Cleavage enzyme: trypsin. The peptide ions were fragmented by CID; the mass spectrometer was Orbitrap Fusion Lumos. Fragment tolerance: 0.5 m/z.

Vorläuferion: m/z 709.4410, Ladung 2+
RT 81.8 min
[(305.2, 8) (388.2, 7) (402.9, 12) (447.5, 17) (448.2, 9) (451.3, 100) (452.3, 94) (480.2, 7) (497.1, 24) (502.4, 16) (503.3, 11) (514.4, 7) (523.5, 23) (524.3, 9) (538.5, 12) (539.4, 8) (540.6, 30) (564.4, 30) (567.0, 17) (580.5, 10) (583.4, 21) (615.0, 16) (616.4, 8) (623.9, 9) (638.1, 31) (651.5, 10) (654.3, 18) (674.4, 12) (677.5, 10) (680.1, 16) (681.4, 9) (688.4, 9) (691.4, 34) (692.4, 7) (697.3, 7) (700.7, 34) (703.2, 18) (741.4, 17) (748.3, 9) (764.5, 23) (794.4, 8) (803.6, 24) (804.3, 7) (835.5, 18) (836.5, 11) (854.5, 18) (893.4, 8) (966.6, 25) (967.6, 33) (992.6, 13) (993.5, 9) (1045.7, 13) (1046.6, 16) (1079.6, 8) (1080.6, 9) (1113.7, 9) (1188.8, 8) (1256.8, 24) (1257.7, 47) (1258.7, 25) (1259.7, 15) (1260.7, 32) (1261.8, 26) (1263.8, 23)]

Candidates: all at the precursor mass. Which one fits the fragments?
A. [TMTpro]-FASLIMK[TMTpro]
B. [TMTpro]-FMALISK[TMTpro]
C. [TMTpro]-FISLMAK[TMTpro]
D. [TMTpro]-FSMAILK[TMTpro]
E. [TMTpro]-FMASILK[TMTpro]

[TMTpro]-FMASILK[TMTpro], candidate E.

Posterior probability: 99%
Annotated peaks: 451.3 y1+ | 700.7 parent-H2O++ | 967.6 b6+ | 564.4 y2+ | 966.6 y6+ | 764.5 y4+ | 583.4 b2+ | 854.5 b5+ | 835.5 y5+ | 654.3 b3+ | 741.4 b4+ | 677.5 y3+